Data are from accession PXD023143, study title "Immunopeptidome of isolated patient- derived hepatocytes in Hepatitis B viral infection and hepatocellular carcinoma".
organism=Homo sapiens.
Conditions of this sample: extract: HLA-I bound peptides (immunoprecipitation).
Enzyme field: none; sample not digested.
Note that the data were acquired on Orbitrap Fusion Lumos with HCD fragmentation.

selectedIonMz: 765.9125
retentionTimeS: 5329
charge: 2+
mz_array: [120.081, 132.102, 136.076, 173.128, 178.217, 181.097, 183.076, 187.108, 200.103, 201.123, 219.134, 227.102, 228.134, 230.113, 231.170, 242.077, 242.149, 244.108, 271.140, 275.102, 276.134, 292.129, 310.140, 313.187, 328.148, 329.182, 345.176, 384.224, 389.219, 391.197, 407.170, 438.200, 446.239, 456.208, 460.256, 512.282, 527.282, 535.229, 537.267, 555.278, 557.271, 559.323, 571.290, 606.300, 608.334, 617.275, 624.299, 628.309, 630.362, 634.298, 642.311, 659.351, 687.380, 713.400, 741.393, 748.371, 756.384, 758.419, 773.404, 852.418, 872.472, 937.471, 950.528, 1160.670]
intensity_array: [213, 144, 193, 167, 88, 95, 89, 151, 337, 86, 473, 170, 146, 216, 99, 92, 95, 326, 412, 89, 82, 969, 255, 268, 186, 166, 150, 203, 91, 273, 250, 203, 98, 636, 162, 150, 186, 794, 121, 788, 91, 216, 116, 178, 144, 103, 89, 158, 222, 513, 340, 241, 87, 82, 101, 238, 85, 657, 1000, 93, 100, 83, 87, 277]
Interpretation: AQALQFVPETQVSL
Conf.: 99%
Chemical formula: C69H111N17O22
Calculated monoisotopic mass: 1529.8090 Da
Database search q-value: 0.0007
Protein's organism: Homo sapiens
Precursor neutral mass: 1529.810 Da
Peak identities: 120.081 is imm F | 132.102 is y1 | 183.076 is b2-NH3 | 200.103 is b2 | 201.123 is y2-H2O | 219.134 is y2 | 271.140 is b3 | 310.140 is int. PET-H2O | 313.187 is int. QAL | 328.148 is int. PET | 329.182 is int. TQV | 384.224 is b4 | 389.219 is int. LQF | 456.208 is int. PETQ | 460.256 is int. ALQF | 512.282 is b5 | 555.278 is int. PETQV | 642.311 is int. PETQVS | 659.351 is b6 | 741.393 is b7-NH3 | 756.384 is y7-NH3 | 758.419 is b7 | 773.404 is y7 | 872.472 is y8